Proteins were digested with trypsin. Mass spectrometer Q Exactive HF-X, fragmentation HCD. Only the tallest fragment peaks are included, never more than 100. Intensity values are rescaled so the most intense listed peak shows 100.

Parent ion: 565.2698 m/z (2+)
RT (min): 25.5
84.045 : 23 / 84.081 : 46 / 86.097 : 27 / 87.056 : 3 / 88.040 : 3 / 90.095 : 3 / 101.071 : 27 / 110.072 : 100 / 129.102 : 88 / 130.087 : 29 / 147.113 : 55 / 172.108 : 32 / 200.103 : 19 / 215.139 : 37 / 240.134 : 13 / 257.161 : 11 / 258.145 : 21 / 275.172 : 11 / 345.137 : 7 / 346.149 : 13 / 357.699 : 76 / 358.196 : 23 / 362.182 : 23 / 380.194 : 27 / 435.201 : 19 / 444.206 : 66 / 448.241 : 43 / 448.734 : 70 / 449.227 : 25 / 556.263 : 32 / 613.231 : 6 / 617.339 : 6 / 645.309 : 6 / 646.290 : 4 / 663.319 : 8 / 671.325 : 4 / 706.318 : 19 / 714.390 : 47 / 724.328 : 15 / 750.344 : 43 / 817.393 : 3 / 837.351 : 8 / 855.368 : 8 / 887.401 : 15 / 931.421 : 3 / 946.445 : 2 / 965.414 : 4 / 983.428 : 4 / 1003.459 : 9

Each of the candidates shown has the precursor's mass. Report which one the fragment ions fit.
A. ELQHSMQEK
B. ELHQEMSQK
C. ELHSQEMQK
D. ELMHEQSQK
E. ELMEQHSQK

Result: C, ELHSQEMQK.

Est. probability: 0.99
Marked peaks: 84.05 (immonium E-H2O), 84.08 (immonium K-NH3), 86.10 (immonium L/I), 101.07 (immonium Q), 110.07 (immonium H), 129.10 (y1-H2O), 130.09 (y1-NH3), 147.11 (y1), 215.14 (a2), 257.16 (y2-H2O), 258.15 (y2-NH3), 275.17 (y2), 362.18 (b3-H2O), 380.19 (b3), 435.20 (y7-H2O^2+), 444.21 (y7^2+), 556.26 (prec-H2O^2+), 645.31 (y5-H2O), 646.29 (y5-NH3), 663.32 (y5), 706.32 (b6-H2O), 724.33 (b6), 750.34 (y6), 837.35 (b7-H2O), 855.37 (b7), 887.40 (y7), 965.41 (b8-H2O), 983.43 (b8)